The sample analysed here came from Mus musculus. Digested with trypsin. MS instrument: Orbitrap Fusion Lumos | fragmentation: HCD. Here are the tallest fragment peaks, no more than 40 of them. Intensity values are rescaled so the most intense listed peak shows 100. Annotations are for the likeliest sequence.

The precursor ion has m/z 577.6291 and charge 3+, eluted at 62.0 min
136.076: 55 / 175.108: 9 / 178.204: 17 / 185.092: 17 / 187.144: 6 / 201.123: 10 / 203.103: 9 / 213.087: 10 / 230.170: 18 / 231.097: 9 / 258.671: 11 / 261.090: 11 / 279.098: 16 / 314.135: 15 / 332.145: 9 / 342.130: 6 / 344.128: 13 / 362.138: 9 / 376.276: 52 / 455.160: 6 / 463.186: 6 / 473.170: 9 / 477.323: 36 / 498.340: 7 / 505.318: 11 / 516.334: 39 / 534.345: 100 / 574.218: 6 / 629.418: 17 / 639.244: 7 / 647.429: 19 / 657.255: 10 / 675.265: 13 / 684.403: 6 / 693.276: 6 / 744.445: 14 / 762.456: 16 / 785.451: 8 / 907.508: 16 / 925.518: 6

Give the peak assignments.
136.08: imm. Y
175.11: a2
185.09: b2-H2O
203.10: b2
213.09: int TE-H2O
230.17: intact tag
231.10: int TE
258.67: y3-H2O^2+
261.09: int EM
279.10: int YD
314.14: b3-H2O
332.15: b3
344.13: int TEM-H2O
362.14: int TEM
376.28: y1
463.19: b4
477.32: y2
516.33: y3-H2O
534.35: y3
574.22: b5-H2O
629.42: y4-H2O
647.43: y4
675.27: b6-H2O
693.28: b6
744.45: y5-H2O
762.46: y5
907.51: y6-H2O
925.52: y6

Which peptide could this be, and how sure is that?
TTEMETIYDLGTK(+229.16) (confidence 99%)

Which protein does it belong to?
RuvB-like 2 (Ruvbl2, Q9WTM5), residues 165 to 177.